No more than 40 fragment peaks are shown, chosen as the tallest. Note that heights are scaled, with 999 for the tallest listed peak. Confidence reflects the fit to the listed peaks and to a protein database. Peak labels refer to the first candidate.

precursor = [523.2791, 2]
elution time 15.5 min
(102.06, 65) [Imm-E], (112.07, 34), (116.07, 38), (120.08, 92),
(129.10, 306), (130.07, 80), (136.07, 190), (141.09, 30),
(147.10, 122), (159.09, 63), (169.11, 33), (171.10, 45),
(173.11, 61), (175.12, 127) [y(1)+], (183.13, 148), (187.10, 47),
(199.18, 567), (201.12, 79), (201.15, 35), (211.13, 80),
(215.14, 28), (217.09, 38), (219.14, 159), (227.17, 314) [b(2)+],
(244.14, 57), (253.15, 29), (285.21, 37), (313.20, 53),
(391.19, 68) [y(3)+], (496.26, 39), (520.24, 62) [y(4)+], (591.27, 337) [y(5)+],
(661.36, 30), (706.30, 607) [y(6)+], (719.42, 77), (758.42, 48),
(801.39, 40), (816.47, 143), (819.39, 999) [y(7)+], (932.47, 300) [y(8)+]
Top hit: ILIDAESER (confident)
Calculated monoisotopic mass: 1044.5451 Da
Precursor error: -1.4 ppm
Share of listed intensity explained: 50%
Bond coverage: 7 of 8
Neutral mass: 1044.544 Da
Residues the ladder does not order: S7-E8

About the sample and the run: Enzymatic digestion was performed using trypsin.